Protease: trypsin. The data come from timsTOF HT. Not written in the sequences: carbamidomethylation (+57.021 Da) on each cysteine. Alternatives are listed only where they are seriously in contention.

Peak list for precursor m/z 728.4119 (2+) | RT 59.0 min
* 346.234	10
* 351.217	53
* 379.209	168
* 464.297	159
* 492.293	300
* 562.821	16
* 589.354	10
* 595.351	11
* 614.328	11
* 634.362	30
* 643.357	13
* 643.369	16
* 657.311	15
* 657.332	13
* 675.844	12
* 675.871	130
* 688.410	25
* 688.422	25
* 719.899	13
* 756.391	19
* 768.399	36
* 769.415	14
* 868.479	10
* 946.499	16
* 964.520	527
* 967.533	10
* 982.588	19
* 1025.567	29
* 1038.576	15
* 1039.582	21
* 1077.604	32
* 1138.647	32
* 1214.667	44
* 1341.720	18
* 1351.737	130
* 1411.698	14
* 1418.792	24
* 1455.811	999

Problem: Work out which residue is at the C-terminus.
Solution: Arginine (R)

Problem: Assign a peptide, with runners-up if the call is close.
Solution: IGAHIPVPGINPDR (0.99)

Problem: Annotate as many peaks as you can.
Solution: a4 (351.217); b4 (379.209); a5 (464.297); b5 (492.293); b6 (589.354); y5 (614.328); y12²⁺ (643.357); b7 (688.410); parent-NH3²⁺ (719.899); y7 (768.399); y9-H2O (946.499); y9 (964.520); y10 (1077.604); y11 (1214.667); parent (1455.811)

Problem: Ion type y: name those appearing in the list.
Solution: y5, y7, y9, y10, y11 and y12.

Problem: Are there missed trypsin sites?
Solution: No site was missed.